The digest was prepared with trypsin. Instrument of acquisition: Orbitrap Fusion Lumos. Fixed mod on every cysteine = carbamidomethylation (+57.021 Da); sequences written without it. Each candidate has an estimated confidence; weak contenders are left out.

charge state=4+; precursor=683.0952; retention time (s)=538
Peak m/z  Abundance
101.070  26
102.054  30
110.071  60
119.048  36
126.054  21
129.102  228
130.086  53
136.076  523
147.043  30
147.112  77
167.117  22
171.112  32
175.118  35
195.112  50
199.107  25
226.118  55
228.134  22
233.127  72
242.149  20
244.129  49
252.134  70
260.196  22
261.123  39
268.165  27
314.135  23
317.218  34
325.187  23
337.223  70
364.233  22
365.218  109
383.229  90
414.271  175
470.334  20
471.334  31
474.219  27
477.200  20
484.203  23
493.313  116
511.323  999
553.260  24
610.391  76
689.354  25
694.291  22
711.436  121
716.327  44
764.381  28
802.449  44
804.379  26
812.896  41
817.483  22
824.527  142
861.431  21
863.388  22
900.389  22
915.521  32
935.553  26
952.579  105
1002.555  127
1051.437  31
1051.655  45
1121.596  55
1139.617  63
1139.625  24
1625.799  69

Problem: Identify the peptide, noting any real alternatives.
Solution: YPTDKEQNSNEEDKVQLTVPPGIK - firm, 99%

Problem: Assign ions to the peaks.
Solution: 101.070 (immonium Q); 102.054 (immonium E); 129.102 (y1-H2O); 130.086 (y1-NH3); 136.076 (immonium Y); 147.112 (y1); 167.117 (int PP-CO); 171.112 (int GI); 195.112 (int PP); 199.107 (int PT); 228.134 (int VQ); 233.127 (a2); 242.149 (int QL); 244.129 (int DK); 252.134 (int PPG); 260.196 (y2); 261.123 (b2); 268.165 (int PGI); 314.135 (int PTD); 317.218 (y3); 365.218 (int PPGI); 414.271 (y4); 474.219 (int TDKE); 477.200 (b4); 511.323 (y5); 610.391 (y6); 711.436 (y7); 716.327 (b6-H2O); 824.527 (y8); 935.553 (y9-NH3); 952.579 (y9); 1051.655 (y10)

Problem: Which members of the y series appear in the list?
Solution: y1, y2, y3, y4, y5, y6, y7, y8, y9 and y10.

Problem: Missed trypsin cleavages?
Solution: 2 altogether: after K5 and K14.

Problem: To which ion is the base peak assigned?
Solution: It is y5 at m/z 511.323: the last 5 residues (PPGIK), charge 1+.